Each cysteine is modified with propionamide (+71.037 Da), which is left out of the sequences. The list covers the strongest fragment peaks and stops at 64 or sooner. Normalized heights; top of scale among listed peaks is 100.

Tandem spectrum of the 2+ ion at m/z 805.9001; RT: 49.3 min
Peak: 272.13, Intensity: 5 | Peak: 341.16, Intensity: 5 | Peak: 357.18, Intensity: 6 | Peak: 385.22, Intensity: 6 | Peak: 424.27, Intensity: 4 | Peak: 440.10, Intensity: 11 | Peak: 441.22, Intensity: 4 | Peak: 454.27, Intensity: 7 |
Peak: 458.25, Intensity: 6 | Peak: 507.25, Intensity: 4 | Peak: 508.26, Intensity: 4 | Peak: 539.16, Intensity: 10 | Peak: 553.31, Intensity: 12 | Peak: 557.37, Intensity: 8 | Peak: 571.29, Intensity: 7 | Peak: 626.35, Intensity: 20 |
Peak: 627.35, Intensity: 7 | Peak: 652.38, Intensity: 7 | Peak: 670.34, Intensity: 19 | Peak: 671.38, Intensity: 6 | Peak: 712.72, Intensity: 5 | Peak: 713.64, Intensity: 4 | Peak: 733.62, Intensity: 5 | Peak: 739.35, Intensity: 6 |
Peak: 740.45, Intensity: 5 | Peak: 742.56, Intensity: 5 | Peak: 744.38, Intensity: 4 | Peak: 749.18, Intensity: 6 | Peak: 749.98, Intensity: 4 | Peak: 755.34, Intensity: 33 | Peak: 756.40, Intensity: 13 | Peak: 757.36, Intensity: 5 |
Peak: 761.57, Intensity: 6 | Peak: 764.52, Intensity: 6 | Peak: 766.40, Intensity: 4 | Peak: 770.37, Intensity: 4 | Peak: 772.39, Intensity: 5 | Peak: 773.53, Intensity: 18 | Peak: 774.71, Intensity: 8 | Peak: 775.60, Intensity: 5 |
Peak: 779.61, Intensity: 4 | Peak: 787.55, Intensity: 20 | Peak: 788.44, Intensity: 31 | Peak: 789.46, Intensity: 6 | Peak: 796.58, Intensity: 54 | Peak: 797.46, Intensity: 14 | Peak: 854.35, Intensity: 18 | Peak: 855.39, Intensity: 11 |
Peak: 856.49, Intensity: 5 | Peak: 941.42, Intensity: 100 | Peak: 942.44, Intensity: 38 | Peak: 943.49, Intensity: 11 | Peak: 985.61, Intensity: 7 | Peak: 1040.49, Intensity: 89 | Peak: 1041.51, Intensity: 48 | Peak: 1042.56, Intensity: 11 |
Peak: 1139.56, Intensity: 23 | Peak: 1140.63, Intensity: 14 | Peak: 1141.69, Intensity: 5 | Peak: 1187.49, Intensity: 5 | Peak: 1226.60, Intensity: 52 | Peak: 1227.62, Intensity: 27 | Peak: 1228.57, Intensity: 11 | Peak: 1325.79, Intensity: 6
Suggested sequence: IN(deam)GVSVVSVESDNYK, 0.95
Formula: C69H111N17O27
Monoisotopic mass: 1609.7835 Da
Precursor error: +1.3 ppm
Backbone bonds with an ion: 10 of 14
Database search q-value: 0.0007
Protein's organism: Clostridioides difficile
Annotation:
Peak: 272.13, Intensity: 5 [?] | Peak: 341.16, Intensity: 5 [?] | Peak: 357.18, Intensity: 6 [a4] | Peak: 385.22, Intensity: 6 [b4] | Peak: 424.27, Intensity: 4 [y3] | Peak: 440.10, Intensity: 11 [?] | Peak: 441.22, Intensity: 4 [?] | Peak: 454.27, Intensity: 7 [b5-H2O] |
Peak: 458.25, Intensity: 6 [?] | Peak: 507.25, Intensity: 4 [?] | Peak: 508.26, Intensity: 4 [?] | Peak: 539.16, Intensity: 10 [y4] | Peak: 553.31, Intensity: 12 [b6-H2O] | Peak: 557.37, Intensity: 8 [?] | Peak: 571.29, Intensity: 7 [b6] | Peak: 626.35, Intensity: 20 [y5] |
Peak: 627.35, Intensity: 7 [y5 isotope] | Peak: 652.38, Intensity: 7 [b7-H2O] | Peak: 670.34, Intensity: 19 [b7] | Peak: 671.38, Intensity: 6 [b7 isotope] | Peak: 712.72, Intensity: 5 [?] | Peak: 713.64, Intensity: 4 [?] | Peak: 733.62, Intensity: 5 [?] | Peak: 739.35, Intensity: 6 [b8-H2O] |
Peak: 740.45, Intensity: 5 [?] | Peak: 742.56, Intensity: 5 [?] | Peak: 744.38, Intensity: 4 [?] | Peak: 749.18, Intensity: 6 [?] | Peak: 749.98, Intensity: 4 [?] | Peak: 755.34, Intensity: 33 [y6] | Peak: 756.40, Intensity: 13 [y6 isotope] | Peak: 757.36, Intensity: 5 [?] |
Peak: 761.57, Intensity: 6 [?] | Peak: 764.52, Intensity: 6 [?] | Peak: 766.40, Intensity: 4 [?] | Peak: 770.37, Intensity: 4 [?] | Peak: 772.39, Intensity: 5 [?] | Peak: 773.53, Intensity: 18 [?] | Peak: 774.71, Intensity: 8 [?] | Peak: 775.60, Intensity: 5 [?] |
Peak: 779.61, Intensity: 4 [?] | Peak: 787.55, Intensity: 20 [?] | Peak: 788.44, Intensity: 31 [?] | Peak: 789.46, Intensity: 6 [?] | Peak: 796.58, Intensity: 54 [prec-H2O^2] | Peak: 797.46, Intensity: 14 [?] | Peak: 854.35, Intensity: 18 [y7] | Peak: 855.39, Intensity: 11 [y7 isotope] |
Peak: 856.49, Intensity: 5 [b9] | Peak: 941.42, Intensity: 100 [y8] | Peak: 942.44, Intensity: 38 [y8 isotope] | Peak: 943.49, Intensity: 11 [?] | Peak: 985.61, Intensity: 7 [b10] | Peak: 1040.49, Intensity: 89 [y9] | Peak: 1041.51, Intensity: 48 [y9 isotope] | Peak: 1042.56, Intensity: 11 [?] |
Peak: 1139.56, Intensity: 23 [y10] | Peak: 1140.63, Intensity: 14 [y10 isotope] | Peak: 1141.69, Intensity: 5 [?] | Peak: 1187.49, Intensity: 5 [b12] | Peak: 1226.60, Intensity: 52 [y11] | Peak: 1227.62, Intensity: 27 [y11 isotope] | Peak: 1228.57, Intensity: 11 [?] | Peak: 1325.79, Intensity: 6 [y12]

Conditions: Taxon: Clostridioides difficile 630. Sample details: strain: 630Δerm; material: cells; extract: cytosolic protein fraction; medium: brain heart infusion (BHI) complex medium; time: late exponential phase; internal standard: 15N-labelled cells grown on 15N-CDCM. The digesting enzyme was trypsin. Spectra were acquired by CID fragmentation; the instrument was LTQ Orbitrap Velos. MS2 resolution: low (0.5 m/z tolerance).